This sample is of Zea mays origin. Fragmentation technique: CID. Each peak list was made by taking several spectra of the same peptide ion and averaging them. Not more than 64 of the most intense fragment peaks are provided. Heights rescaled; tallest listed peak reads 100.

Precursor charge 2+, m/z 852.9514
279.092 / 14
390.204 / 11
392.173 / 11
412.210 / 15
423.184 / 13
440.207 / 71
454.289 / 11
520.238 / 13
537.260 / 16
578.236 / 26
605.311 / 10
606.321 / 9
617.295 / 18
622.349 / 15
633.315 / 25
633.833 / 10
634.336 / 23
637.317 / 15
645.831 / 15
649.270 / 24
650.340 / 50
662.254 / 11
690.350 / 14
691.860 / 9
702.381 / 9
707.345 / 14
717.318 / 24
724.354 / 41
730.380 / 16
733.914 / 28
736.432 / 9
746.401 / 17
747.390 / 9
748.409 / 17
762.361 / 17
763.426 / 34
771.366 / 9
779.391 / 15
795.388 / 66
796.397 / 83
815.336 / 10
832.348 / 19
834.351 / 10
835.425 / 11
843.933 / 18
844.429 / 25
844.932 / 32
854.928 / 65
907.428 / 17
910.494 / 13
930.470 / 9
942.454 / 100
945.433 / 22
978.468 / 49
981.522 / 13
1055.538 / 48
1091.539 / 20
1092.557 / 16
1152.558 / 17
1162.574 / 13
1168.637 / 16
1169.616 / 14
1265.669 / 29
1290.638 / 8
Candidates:
  LPDNPIIFASDSFLR, 99%
Formula: C79H121N19O23 | Theoretical neutral mass: 1703.8883 Da | Backbone bonds with an ion: 9 of 14
Identified fragments: a4 at 412.210; b4-NH3 at 423.184; b4 at 440.207; b5-NH3 at 520.238; b5 at 537.260; a6 at 622.349; b6-NH3 at 633.315; y5 at 637.317; b6 at 650.340; y12^2 at 690.350; y6 at 724.354; b7-NH3 at 746.401; b7 at 763.426; y7 at 795.388; y14^2 at 796.397; prec-H2O^2 at 843.933; prec-NH3^2 at 844.429; prec-NH3^2+i at 844.932; b8 at 910.494; y8 at 942.454; b9 at 981.522; y9 at 1055.538; y10 at 1168.637; y11 at 1265.669